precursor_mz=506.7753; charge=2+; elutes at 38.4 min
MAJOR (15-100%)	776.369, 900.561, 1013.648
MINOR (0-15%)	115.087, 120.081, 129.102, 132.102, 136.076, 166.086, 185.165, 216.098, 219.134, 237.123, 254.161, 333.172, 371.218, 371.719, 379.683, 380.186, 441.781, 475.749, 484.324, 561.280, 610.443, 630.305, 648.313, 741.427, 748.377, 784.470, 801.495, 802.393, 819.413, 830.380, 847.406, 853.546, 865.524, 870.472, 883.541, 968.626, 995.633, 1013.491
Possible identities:
1. AAEPEQRVL (highly likely, 90%)
Molecular formula: C43H73N13O15
Calculated monoisotopic mass: 1011.5349 Da
Mass error: +1.1 ppm
Share of listed intensity explained: 6%
Cleavages seen: 3 of 8
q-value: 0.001
From protein: Taperin (TPRN, Q4KMQ1)
Residues: 41-49
Precursor neutral mass: 1011.536 Da
Explained peaks: 132.102: y1 | 741.427: y6 | 371.218: y6(2+) | 870.472: y7 | 115.087: a2

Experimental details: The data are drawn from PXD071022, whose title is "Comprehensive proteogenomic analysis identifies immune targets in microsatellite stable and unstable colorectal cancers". Sample: Homo sapiens. Enzyme: none (no digestion step). These spectra were measured on Orbitrap Ascend.